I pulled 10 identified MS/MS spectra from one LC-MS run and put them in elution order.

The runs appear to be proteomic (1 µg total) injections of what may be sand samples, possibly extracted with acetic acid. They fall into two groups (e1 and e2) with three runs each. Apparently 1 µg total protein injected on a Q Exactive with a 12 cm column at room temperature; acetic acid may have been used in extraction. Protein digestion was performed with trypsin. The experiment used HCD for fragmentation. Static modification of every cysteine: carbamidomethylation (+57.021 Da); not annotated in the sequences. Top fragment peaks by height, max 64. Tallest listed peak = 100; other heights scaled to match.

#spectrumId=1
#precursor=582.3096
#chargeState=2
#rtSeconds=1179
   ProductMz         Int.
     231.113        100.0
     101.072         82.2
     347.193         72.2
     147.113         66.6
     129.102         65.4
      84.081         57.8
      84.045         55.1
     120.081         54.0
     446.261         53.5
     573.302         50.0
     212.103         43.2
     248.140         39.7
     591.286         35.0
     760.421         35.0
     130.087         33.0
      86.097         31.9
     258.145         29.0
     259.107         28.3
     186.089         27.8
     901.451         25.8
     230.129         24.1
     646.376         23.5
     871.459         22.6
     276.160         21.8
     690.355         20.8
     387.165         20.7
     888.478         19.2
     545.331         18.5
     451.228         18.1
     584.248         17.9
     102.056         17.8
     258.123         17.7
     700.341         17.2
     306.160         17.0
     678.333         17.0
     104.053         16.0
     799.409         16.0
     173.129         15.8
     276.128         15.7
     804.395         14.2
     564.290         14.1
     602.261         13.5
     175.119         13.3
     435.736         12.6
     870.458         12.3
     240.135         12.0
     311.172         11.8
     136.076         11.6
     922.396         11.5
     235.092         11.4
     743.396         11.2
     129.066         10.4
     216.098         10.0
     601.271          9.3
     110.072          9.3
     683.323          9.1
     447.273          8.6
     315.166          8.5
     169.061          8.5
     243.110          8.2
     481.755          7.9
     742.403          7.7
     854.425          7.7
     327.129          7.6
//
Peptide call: QFQNTVVAEK (99%)
Modified residues: none
Monoisotopic mass: 1162.5982 Da
Matched intensity: 61%
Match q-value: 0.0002
Identified fragments:
Imm-E-H2O 84.05
Imm-K-NH3 84.08
a1 101.07
Imm-E 102.06
Imm-F 120.08
y1-H2O 129.10
y1-NH3 130.09
y1 147.11
NT internal 216.10
QN internal 243.11
a2 248.14
b2-H2O 258.12
y2-H2O 258.15
b2-NH3 259.11
NTV internal 315.17
y3 347.19
b3-NH3 387.17
y8-H2O²⁺ 435.74
y4 446.26
y5 545.33
p-H2O²⁺ 573.30
b5-H2O 601.27
b5-NH3 602.26
y6 646.38
b6-H2O 700.34
y7-H2O 742.40
y7-NH3 743.40
y7 760.42
b7-H2O 799.41
y8-NH3 871.46
y8 888.48

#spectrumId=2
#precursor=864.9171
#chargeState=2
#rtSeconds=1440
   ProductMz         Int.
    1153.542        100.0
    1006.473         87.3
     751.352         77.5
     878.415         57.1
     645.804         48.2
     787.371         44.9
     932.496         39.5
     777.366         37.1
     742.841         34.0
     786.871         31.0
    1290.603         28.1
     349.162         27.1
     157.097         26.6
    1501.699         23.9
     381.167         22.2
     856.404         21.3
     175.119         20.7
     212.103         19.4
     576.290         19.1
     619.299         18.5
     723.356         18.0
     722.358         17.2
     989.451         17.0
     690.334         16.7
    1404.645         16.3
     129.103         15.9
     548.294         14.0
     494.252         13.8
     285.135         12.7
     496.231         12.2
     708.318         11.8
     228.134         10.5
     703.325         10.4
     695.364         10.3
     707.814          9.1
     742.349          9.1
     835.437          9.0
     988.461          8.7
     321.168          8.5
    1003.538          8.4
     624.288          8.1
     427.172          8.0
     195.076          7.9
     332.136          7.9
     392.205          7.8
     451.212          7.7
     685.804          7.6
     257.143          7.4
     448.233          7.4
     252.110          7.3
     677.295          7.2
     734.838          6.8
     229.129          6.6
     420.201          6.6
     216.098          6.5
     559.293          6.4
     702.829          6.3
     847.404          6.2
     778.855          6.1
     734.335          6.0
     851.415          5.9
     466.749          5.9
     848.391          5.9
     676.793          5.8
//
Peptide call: GVAPNHFQTSAGNCLR (99%)
Modified residues: only the fixed ones
Monoisotopic mass: 1727.8162 Da
Matched intensity: 79%
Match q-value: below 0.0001
Identified fragments:
a2 129.10
b2 157.10
y1 175.12
PN internal 212.10
SAG internal 216.10
b3 228.13
NH internal 252.11
HF internal 285.14
PNH internal 349.16
APNH internal 420.20
y3 448.23
PNHF internal 496.23
a6 548.29
b6 576.29
y5 619.30
PNHFQ internal 624.29
y11²⁺ 645.80
y6 690.33
a7 695.36
y12²⁺ 702.83
y12²⁺ M+1 703.33
b7 723.36
y13-H2O²⁺ 742.35
y13-NH3²⁺ 742.84
y13²⁺ 751.35
y7 777.37
y14²⁺ 786.87
y14²⁺ M+1 787.37
b8 851.42
p-NH3²⁺ 856.40
y8 878.42
y9-H2O 988.46
y9-NH3 989.45
y9 1006.47
y10 1153.54
y11 1290.60
y12 1404.65
y13 1501.70

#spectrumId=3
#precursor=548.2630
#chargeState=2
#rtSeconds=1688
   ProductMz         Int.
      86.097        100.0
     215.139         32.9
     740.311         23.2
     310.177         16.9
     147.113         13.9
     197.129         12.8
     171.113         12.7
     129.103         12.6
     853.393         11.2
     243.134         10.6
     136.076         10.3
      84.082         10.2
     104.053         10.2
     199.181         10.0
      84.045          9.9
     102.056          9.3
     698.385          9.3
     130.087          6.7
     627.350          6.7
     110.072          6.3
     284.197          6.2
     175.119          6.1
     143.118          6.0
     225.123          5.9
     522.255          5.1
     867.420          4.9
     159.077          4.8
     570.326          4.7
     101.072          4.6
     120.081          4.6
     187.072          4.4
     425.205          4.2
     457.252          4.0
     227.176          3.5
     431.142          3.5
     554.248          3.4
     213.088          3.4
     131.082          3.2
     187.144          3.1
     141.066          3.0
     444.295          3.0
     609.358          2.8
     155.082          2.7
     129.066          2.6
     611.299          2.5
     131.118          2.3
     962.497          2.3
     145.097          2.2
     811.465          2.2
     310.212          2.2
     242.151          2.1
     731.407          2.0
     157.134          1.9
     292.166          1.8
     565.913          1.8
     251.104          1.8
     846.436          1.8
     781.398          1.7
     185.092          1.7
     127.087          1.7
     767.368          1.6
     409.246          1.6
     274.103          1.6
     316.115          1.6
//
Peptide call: ELIGEEDYK (99%)
Modified residues: none
Monoisotopic mass: 1094.5132 Da
Matched intensity: 66%
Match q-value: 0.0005
Identified fragments:
Imm-E-H2O 84.05
Imm-K-NH3 84.08
Imm-L/I 86.10
a1 102.06
y1-H2O 129.10
y1-NH3 130.09
Imm-Y 136.08
y1 147.11
GE-CO internal 159.08
GE internal 187.07
LI-CO internal 199.18
a2 215.14
b2-H2O 225.12
LI internal 227.18
b2 243.13
y2-H2O 292.17
y2 310.18
GEE internal 316.12
y3 425.21
GEED internal 431.14
y4 554.25
y6 740.31
y7 853.39
Another precursor seems to contribute: AVLIAGPPATGK (2+, m/z 547.83): b2 171.11, b3 284.20, y6 570.33, y7 627.35, y8 698.39, y9 811.47

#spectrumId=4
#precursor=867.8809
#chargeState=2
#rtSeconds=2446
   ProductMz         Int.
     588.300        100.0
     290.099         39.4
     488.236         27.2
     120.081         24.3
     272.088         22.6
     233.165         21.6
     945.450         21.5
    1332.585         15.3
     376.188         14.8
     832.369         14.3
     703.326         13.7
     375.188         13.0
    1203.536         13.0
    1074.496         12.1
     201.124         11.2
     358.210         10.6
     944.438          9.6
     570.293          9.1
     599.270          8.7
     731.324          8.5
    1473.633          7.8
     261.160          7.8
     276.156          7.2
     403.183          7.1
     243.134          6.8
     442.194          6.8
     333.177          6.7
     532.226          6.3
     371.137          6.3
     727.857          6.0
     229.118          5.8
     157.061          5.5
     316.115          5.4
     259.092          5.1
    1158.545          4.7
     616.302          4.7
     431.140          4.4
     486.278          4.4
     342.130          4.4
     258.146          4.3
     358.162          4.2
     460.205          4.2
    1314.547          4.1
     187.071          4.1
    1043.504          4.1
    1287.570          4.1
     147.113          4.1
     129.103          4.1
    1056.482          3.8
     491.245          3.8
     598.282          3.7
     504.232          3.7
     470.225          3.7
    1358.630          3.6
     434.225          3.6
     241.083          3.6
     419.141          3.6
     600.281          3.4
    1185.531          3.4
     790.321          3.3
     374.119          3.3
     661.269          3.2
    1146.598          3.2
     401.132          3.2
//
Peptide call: SSDIEEELEDPGTGEK (99%)
Modified residues: none
Monoisotopic mass: 1733.7479 Da
Matched intensity: 64%
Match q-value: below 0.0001
Identified fragments:
y1-H2O 129.10
y1 147.11
b2-H2O 157.06
GE internal 187.07
DI-CO internal 201.12
DI internal 229.12
EE-H2O internal 241.08
IE internal 243.13
y2-H2O 258.15
EE internal 259.09
b3-H2O 272.09
y2 276.16
b3 290.10
y3 333.18
EDP internal 342.13
DIE internal 358.16
a4 375.19
b4 403.18
y4 434.23
PGTGE internal 442.19
y5 491.25
a5 504.23
b5 532.23
y6-H2O 570.29
y6 588.30
b6 661.27
y7 703.33
y8 832.37
y9 945.45
y10-H2O 1056.48
y10 1074.50
y11-H2O 1185.53
y11 1203.54
y12 1332.59

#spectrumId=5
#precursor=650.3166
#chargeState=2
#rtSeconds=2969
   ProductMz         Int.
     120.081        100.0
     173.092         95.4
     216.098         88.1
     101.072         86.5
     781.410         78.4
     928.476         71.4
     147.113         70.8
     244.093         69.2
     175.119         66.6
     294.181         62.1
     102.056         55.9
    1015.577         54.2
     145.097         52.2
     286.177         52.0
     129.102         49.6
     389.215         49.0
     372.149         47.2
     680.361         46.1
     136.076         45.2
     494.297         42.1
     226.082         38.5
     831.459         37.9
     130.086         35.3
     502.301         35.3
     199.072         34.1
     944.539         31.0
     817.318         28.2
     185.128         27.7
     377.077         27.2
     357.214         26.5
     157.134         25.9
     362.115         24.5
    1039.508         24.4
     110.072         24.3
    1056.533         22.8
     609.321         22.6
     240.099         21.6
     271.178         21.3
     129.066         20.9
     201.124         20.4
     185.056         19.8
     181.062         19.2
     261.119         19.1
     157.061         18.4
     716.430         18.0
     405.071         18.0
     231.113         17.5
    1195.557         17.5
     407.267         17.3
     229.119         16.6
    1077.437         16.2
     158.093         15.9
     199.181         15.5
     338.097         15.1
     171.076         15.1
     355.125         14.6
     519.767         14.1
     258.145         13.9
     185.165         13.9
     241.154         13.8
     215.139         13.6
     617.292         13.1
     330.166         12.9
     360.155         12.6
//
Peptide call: NEQFTADSLFK (99%)
Modified residues: none
Monoisotopic mass: 1298.6143 Da
Matched intensity: 48%
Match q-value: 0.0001
Identified fragments:
Imm-Q 101.07
Imm-E 102.06
Imm-F 120.08
y1-H2O 129.10
y1-NH3 130.09
y1 147.11
a2 216.10
b2-H2O 226.08
b2 244.09
y2 294.18
b3-NH3 355.13
b3 372.15
y3 407.27
y4 494.30
y9-H2O²⁺ 519.77
y5 609.32
y6 680.36
y7 781.41
y8 928.48
y9-NH3 1039.51
y9 1056.53
Another precursor seems to contribute: TAIAIDTIINQK (2+, m/z 650.88): b2 173.09, b3 286.18, b4 357.21, y3 389.22, y4 502.30, y6 716.43, y7 831.46, y8 944.54, y9 1015.58

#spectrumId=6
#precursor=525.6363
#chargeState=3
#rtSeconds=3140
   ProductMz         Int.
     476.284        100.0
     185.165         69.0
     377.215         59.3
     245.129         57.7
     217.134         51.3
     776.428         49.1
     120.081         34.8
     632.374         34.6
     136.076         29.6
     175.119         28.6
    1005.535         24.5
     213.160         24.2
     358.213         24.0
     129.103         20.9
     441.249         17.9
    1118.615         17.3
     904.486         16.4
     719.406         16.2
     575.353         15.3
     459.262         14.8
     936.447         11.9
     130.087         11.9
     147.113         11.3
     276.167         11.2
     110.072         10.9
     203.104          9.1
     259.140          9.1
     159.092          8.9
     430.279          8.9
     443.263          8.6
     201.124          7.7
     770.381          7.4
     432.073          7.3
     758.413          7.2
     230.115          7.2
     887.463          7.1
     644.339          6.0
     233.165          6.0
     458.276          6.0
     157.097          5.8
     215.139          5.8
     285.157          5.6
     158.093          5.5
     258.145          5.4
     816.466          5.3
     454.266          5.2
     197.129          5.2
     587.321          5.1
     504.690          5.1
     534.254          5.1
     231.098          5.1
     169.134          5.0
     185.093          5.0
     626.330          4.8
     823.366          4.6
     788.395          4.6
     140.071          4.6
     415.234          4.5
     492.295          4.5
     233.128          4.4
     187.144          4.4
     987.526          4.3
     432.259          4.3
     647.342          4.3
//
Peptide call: IVPFLTQGSGVVTTR (99%)
Modified residues: none
Monoisotopic mass: 1573.8828 Da
Matched intensity: 78%
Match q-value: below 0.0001
Identified fragments:
Imm-F 120.08
GV-CO internal 129.10
GV internal 157.10
y1-NH3 158.09
VP-CO internal 169.13
y1 175.12
TT-H2O internal 185.09
a2 185.17
LT-CO internal 187.14
VP internal 197.13
VT internal 201.12
TT internal 203.10
b2 213.16
LT internal 215.14
PF-CO internal 217.13
TQ internal 230.12
PF internal 245.13
y2-NH3 259.14
y2 276.17
PFL internal 358.21
y3 377.22
y4-H2O 458.28
y4-NH3 459.26
y4 476.28
y5 575.35
PFLTQ internal 587.32
y6 632.37
PFLTQG internal 644.34
y7 719.41
y8-H2O 758.41
y8 776.43
y9-NH3 887.46
y9 904.49
y10-H2O 987.53
y10 1005.54
y11 1118.62

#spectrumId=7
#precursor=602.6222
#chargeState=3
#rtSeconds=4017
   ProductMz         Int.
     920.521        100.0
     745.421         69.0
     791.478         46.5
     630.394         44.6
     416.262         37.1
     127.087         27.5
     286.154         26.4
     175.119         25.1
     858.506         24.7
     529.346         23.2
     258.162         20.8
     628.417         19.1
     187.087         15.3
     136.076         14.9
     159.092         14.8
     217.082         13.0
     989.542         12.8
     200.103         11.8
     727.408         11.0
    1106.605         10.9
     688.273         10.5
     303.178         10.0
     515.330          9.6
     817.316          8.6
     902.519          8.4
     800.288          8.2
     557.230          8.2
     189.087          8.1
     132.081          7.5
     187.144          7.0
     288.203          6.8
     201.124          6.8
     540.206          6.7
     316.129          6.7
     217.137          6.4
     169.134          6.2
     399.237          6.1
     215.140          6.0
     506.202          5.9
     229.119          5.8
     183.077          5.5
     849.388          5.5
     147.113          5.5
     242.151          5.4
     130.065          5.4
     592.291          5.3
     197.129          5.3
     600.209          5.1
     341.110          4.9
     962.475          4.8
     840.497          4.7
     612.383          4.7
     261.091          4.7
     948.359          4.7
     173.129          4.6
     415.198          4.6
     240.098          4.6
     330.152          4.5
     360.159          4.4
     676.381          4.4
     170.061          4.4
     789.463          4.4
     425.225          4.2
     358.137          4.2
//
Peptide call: AQQDNMEMLDTILQR (99%)
Modified residues: none
Monoisotopic mass: 1804.8448 Da
Matched intensity: 52%
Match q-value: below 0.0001
Identified fragments:
y1 175.12
b2-NH3 183.08
TI-CO internal 187.14
DT-CO internal 189.09
TI-H2O internal 197.13
b2 200.10
LD-CO internal 201.12
TI internal 215.14
DT internal 217.08
LD internal 229.12
LQ internal 242.15
ME internal 261.09
y2-NH3 286.15
y2 303.18
QDN internal 358.14
MLD internal 360.16
y3-NH3 399.24
y3 416.26
y4 529.35
b5-NH3 540.21
b5 557.23
y5-H2O 612.38
y5 630.39
b6 688.27
y6-H2O 727.41
y6 745.42
b7-NH3 800.29
b7 817.32
y7-H2O 840.50
y7 858.51
b8 948.36
y8 989.54

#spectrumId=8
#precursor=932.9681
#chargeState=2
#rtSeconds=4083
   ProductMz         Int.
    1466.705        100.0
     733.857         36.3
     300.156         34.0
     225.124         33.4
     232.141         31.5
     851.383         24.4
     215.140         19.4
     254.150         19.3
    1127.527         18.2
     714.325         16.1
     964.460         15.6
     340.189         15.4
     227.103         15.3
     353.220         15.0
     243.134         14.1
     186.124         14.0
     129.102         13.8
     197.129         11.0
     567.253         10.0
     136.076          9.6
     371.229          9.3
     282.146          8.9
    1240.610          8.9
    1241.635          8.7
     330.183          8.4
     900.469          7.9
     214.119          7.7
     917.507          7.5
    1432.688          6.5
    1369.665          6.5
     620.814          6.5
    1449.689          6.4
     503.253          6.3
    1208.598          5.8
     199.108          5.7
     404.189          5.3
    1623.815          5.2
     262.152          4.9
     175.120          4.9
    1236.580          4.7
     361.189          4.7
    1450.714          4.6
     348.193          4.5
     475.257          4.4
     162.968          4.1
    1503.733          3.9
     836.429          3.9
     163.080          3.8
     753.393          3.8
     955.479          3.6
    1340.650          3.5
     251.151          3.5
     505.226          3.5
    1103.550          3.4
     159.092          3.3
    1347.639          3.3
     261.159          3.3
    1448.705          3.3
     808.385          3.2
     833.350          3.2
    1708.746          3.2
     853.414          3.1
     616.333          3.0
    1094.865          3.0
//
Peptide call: ELGVPELYLHFYGDGR (99%)
Modified residues: none
Monoisotopic mass: 1863.9155 Da
Matched intensity: 72%
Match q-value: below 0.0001
Identified fragments:
Imm-Y 136.08
y1 175.12
VP internal 197.13
PE-CO internal 199.11
a2 215.14
b2-H2O 225.12
PE internal 227.10
y2 232.14
b2 243.13
LH internal 251.15
GVP internal 254.15
b3-H2O 282.15
b3 300.16
PEL internal 340.19
y4 404.19
PELY internal 503.25
y5 567.25
PELYL internal 616.33
y10²⁺ 620.81
y6 714.33
y12²⁺ 733.86
PELYLH internal 753.39
b14-H2O²⁺ 808.39
y7 851.38
y8 964.46
y9 1127.53
y10 1240.61
y11 1369.67
y12-H2O 1448.71
y12-NH3 1449.69
y12 1466.71

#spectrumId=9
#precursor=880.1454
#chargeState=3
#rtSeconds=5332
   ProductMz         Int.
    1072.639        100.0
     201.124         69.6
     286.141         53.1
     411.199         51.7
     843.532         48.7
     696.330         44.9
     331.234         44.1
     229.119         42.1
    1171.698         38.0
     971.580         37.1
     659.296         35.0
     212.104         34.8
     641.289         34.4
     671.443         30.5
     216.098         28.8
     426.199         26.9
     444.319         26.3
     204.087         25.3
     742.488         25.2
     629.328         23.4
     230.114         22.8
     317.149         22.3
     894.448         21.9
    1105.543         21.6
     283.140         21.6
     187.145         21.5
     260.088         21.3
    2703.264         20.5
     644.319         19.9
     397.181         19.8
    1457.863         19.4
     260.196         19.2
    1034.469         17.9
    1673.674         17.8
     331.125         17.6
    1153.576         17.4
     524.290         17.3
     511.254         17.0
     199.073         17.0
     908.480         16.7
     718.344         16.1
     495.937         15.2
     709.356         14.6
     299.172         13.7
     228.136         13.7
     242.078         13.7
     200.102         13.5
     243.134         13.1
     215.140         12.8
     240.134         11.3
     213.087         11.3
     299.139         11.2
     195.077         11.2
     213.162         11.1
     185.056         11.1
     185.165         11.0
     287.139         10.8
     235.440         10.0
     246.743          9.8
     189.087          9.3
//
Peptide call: DLSQTNPNAQIGDLVTQTANLIAIK (90%)
Modified residues: none
Monoisotopic mass: 2637.3974 Da
Matched intensity: 51%
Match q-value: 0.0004
Identified fragments:
a2 201.12
b2 229.12
y2 260.20
PNA internal 283.14
IGD internal 286.14
QIG internal 299.17
y3 331.23
NPNA internal 397.18
PNAQ internal 411.20
b4-H2O 426.20
y4 444.32
b6-H2O 641.29
b6 659.30
y6 671.44
y7 742.49
y8 843.53
y9 971.58
y10 1072.64
y11 1171.70

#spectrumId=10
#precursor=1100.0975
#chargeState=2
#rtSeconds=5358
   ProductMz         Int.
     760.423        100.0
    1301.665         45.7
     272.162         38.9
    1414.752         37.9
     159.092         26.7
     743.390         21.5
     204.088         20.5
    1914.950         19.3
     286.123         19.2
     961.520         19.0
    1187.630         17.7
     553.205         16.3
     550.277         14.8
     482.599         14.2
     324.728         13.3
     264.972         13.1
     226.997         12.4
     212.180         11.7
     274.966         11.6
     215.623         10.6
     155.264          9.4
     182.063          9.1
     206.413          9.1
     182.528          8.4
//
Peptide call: IGVWESLLNNLAEPLSNTTK (90%)
Modified residues: none
Monoisotopic mass: 2198.1583 Da
Matched intensity: 51%
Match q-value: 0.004
Identified fragments:
Imm-W 159.09
y5 550.28
y7-NH3 743.39
y7 760.42
y11 1187.63
y12 1301.67
y13 1414.75